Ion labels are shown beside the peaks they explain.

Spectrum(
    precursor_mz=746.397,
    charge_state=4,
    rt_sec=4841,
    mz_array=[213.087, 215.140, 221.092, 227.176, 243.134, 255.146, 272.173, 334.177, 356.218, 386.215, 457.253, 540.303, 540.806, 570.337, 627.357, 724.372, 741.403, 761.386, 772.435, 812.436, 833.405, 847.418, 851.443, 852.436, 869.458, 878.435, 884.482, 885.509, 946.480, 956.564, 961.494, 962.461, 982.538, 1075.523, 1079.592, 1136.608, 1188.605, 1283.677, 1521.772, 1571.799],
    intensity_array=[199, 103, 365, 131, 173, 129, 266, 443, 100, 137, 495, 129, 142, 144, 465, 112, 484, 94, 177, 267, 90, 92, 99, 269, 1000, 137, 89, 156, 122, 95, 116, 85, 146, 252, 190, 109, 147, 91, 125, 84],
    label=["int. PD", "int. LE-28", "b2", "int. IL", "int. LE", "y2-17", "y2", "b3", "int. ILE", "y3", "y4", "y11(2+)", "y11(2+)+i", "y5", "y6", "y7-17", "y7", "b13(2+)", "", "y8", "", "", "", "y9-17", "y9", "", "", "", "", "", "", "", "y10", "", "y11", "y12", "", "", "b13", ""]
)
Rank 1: GYILEVYGTHFQLPDLGPIGANGLANPR, 0.99
Mods: none; Theoretical neutral mass: 2981.5399 Da; Explained intensity: 77%; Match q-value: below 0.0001; Neutral mass: 2981.559 Da; Residues whose order the peaks leave open: G1-Y2, L4-L13, P14-L16, P27-R28

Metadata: The peptides come from proteins digested with trypsin. Note that fragmentation was by HCD.